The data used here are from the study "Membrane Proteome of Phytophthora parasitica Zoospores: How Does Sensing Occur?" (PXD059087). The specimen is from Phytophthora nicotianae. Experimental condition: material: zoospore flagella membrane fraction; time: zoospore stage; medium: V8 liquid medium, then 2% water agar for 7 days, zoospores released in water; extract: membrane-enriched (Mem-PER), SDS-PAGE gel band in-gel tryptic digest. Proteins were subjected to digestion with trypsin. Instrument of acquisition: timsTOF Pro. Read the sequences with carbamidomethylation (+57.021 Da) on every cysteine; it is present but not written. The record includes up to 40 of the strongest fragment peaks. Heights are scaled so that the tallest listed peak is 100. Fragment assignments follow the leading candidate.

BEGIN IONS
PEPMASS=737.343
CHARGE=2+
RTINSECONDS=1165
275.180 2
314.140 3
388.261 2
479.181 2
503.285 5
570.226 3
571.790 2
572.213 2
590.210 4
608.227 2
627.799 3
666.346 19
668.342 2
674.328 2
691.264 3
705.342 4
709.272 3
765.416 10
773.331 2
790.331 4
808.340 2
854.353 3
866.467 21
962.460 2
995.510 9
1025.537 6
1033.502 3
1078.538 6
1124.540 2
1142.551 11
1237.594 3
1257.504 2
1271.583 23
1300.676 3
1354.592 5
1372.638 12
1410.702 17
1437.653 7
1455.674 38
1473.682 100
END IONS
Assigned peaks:
388.261: y4
503.285: y5
666.346: y6
765.416: y7
866.467: y8
995.510: y9
1142.551: y10
1271.583: y11
1372.638: y12
479.181: b4
608.227: b5
709.272: b6
808.340: b7
1124.540: y10-H2O
314.140: b3-H2O
590.210: b5-H2O
691.264: b6-H2O
790.331: b7-H2O
705.342: precursor-CH4SO++
1473.682: precursor
Proposed sequence: TTEM[Oxidation]ETVYDLGAK
P(correct): 99%
Chemical formula: C62H100N14O25S; Bonds covered: 9 of 12; Measured neutral mass: 1472.671 Da; Order taken from the database: L10-K13